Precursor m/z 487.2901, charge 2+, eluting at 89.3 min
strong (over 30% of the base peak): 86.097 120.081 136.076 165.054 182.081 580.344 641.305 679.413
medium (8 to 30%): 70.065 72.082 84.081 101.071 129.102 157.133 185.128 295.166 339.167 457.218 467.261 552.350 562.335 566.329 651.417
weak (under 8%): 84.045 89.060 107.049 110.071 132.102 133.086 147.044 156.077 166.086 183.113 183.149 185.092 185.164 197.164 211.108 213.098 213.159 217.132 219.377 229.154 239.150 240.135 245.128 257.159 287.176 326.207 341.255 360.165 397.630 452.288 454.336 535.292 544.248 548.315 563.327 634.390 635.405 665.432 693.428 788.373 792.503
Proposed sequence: [-17.0265]-QVQKIVLY
How sure: 0.99
Alternative assignments: none
Elemental formula: C47H76N10O12 | Monoisotopic mass: 972.5644 Da | Mass error: +1.3 ppm | Share of listed intensity explained: 59% | Protein: Clathrin heavy chain 1 (CLTC, Q00610) | Residues: 497-504 | Neutral mass: 972.566 Da
Fragment assignments:
72.082: imm(V)
84.045: a1
84.081: imm(K-NH3)
86.097: imm(L/I)
101.071: imm(Q)
136.076: imm(Y)
182.081: y1
183.113: a2
185.164: int. IV-CO
211.108: b2
213.159: int. IV
257.159: int. QK
295.166: y2
339.167: b3
341.255: int. KIV
454.336: int. KIVL
467.261: b4
552.350: a5
562.335: b5-H2O
580.344: b5
651.417: a6
679.413: b6
792.503: b7

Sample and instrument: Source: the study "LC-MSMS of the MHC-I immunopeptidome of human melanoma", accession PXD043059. The sample originates from Homo sapiens. The study maps the MHC class I immunopeptidome of human melanoma to identify tumor antigens for immunotherapy. HLA class I-bound peptides were immunopurified and sequenced by LC-MS/MS, and the peptides were identified against sample-specific databases built from RNA-sequencing. The deposited runs come from several melanoma samples (cell lines or tumor tissues), each injected once or twice, with no treatment groups. Experimental condition: extract: MHC class I immunoprecipitated peptides. Digestion protocol: none (no protease). The instrument used was orbitrap.